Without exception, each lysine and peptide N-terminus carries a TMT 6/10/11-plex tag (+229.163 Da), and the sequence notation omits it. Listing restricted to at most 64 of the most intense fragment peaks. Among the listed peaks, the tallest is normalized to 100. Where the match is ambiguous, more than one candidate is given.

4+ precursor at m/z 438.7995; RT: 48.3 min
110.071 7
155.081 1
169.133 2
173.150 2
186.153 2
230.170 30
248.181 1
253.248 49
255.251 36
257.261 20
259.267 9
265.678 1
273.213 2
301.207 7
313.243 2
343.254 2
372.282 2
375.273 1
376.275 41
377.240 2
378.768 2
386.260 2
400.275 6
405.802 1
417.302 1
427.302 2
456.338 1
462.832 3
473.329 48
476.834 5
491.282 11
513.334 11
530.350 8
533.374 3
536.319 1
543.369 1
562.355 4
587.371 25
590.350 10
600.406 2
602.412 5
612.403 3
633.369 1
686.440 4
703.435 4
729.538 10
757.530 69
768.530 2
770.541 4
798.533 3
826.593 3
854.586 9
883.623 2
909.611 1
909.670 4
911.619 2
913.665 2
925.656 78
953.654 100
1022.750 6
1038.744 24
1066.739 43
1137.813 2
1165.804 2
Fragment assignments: 155.081 internal GP | 230.170 cleaved tag | 265.678 y3^2 | 273.213 a1 | 301.207 b1 | 372.282 a2 | 376.275 y1 | 400.275 b2 | 473.329 y2 | 530.350 y3 | 587.371 y4 | 686.440 y5 | 729.538 a3 | 757.530 b3 | 826.593 a4 | 854.586 b4 | 925.656 a5 | 953.654 b5 | 1038.744 a6 | 1066.739 b6 | 1137.813 a7 | 1165.804 b7
Plausible peptides:
- AVKPVIVGGPK, probability 0.70
- AVKPVLVGGPK, probability 0.30
Mass alone cannot separate the I and L versions.

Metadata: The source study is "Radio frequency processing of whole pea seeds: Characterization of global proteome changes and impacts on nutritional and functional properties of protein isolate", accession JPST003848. Sampled organism(s): Lathyrus oleraceus subsp. oleraceus. The enzyme used for digestion was trypsin. The mass spectrometer was Q Exactive.